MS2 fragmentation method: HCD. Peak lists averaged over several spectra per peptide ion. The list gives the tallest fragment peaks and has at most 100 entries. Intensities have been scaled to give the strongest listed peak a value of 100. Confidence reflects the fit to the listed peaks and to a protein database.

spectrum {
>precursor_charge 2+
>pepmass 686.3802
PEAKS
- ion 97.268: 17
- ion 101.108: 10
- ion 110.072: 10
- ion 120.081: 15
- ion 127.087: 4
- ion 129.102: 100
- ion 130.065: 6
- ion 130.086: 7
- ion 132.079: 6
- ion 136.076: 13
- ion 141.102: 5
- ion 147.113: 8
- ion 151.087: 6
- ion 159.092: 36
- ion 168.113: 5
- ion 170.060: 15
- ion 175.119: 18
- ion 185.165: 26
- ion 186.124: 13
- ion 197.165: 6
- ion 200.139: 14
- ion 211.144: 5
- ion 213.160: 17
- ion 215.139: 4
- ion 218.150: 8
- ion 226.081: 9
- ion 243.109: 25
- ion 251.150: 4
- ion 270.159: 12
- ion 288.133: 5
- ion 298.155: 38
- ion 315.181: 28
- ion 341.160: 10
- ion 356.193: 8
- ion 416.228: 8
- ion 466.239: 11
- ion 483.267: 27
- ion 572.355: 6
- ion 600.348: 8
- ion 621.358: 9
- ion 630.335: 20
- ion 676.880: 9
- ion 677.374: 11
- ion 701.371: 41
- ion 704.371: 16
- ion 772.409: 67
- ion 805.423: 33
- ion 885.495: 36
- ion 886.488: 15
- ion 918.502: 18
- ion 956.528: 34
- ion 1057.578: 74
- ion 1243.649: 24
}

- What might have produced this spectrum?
  KWTALAAFPGGPR (99%)

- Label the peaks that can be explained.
  y1	175.119
y5	483.267
y6	630.335
y7	701.371
y8	772.409
y9	885.495
y10	956.528
y11	1057.578
y12	1243.649
b2	315.181
b3	416.228
b5	600.348
y5-NH3	466.239
b2-NH3	298.155
a1	101.108
a5	572.355
prec-H2O 2+	677.374
internal-WT	288.133
F immonium	120.081
W immonium	159.092
y9 iso1	886.488

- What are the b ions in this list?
  b2, b3 and b5.

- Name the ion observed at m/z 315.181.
  The peak at m/z 315.181 is the ion b2, which here means the first 2 residues (KW), charge 1+.

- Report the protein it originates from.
  N-acetylneuraminate epimerase (nanM, P39371), residues 63 to 75.